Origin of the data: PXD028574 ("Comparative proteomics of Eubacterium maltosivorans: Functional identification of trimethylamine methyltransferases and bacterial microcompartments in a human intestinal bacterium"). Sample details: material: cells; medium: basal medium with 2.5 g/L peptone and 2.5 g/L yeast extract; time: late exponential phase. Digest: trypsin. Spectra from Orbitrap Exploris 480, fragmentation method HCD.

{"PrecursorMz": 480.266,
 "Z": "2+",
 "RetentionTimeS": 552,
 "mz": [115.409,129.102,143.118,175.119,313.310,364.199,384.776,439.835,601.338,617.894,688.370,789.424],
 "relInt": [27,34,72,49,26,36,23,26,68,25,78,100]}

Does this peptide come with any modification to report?
Modifications to report: none.

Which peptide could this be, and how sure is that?
#1 GLTSGQLQR - secure, 99%

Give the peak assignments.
{"a2": 143.118, "y1": 175.119, "y5": 601.338, "y6": 688.370, "y7": 789.424}

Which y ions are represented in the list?
y1, y5, y6 and y7.

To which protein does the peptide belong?
Exopolyphosphatase (CPZ25_014475, A0A4P9CC88), residues 252 to 260.